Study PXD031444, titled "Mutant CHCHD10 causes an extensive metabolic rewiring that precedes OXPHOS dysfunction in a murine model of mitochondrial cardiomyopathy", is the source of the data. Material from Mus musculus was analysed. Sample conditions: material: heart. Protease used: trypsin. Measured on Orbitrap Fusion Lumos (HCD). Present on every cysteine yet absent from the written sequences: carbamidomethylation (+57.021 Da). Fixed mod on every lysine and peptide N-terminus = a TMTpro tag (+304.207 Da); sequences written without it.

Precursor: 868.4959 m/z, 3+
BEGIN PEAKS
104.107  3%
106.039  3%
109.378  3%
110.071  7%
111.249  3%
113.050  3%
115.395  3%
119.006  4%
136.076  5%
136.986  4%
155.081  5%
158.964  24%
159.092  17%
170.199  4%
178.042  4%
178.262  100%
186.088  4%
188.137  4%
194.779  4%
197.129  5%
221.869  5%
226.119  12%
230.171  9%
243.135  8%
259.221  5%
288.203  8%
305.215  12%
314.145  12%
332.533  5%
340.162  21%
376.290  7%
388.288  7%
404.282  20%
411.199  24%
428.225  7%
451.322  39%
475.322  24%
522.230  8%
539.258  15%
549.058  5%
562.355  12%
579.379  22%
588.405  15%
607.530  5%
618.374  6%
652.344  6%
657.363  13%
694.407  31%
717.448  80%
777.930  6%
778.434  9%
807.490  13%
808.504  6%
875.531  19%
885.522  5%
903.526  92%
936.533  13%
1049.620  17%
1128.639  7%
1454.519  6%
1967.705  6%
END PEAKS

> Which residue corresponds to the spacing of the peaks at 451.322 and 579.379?
Subtraction gives 128.057, which matches the residue mass of glutamine (Q) (128.059).

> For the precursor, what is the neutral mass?
That works out to 2602.466 Da: (m/z − 1.00728) × 3.

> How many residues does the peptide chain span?
Peptide length = 18 residues.

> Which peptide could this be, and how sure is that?
VAIEWPGANAQLLEIDQK [0.99]

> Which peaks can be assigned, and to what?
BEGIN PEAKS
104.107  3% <none>
106.039  3% <none>
109.378  3% <none>
110.071  7% <none>
111.249  3% <none>
113.050  3% <none>
115.395  3% <none>
119.006  4% <none>
136.076  5% <none>
136.986  4% <none>
155.081  5% <int PG>
158.964  24% <none>
159.092  17% <immonium W>
170.199  4% <none>
178.042  4% <none>
178.262  100% <none>
186.088  4% <int AN>
188.137  4% <none>
194.779  4% <none>
197.129  5% <none>
221.869  5% <none>
226.119  12% <int PGA>
230.171  9% <none>
243.135  8% <int IE>
259.221  5% <none>
288.203  8% <none>
305.215  12% <tag ion>
314.145  12% <int NAQ>
332.533  5% <none>
340.162  21% <int PGAN>
376.290  7% <a(1)>
388.288  7% <none>
404.282  20% <b(1)>
411.199  24% <int PGANA>
428.225  7% <none>
451.322  39% <y(1)>
475.322  24% <b(2)>
522.230  8% <none>
539.258  15% <int PGANAQ>
549.058  5% <none>
562.355  12% <y(2)-NH3>
579.379  22% <y(2)>
588.405  15% <b(3)>
607.530  5% <none>
618.374  6% <none>
652.344  6% <none>
657.363  13% <none>
694.407  31% <y(3)>
717.448  80% <b(4)>
777.930  6% <none>
778.434  9% <none>
807.490  13% <y(4)>
808.504  6% <none>
875.531  19% <a(5)>
885.522  5% <b(5)-H2O>
903.526  92% <b(5)>
936.533  13% <y(5)>
1049.620  17% <y(6)>
1128.639  7% <b(8)>
1454.519  6% <none>
1967.705  6% <none>
END PEAKS

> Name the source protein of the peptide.
Engulfment and cell motility protein 2 (Elmo2, Q8BHL5), residues 10 to 27.

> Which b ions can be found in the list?
b1, b2, b3, b4, b5 and b8.